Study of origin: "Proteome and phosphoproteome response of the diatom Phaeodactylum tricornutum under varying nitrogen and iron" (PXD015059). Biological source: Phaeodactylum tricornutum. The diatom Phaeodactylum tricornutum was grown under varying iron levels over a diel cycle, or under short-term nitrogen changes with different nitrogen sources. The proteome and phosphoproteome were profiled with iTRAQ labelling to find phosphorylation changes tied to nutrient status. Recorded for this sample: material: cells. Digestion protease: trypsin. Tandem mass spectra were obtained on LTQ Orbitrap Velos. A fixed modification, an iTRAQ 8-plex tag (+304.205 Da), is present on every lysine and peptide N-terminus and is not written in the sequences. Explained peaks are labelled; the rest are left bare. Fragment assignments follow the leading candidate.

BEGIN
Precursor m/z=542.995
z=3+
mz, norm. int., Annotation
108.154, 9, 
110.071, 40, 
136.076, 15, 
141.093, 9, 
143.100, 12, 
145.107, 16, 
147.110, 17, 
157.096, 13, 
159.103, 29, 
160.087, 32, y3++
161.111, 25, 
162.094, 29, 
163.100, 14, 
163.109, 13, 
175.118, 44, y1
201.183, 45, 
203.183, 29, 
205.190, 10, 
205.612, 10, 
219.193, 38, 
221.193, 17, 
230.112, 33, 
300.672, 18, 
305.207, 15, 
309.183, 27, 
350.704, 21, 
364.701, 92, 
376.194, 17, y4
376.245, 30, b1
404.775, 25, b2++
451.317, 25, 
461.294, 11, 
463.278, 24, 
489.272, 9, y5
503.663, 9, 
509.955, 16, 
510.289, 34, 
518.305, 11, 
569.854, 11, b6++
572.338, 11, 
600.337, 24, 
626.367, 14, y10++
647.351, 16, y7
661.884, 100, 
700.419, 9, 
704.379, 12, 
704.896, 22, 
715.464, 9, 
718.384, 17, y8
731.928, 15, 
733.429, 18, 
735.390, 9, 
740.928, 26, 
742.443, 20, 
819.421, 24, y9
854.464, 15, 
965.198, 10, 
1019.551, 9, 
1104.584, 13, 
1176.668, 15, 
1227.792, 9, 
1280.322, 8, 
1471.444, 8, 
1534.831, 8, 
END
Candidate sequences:
* AKTAASLGSGR: 99%
Calculated mass: 1625.9674 Da | Share of listed intensity explained: 18% | Cleavages seen: 8 of 10 | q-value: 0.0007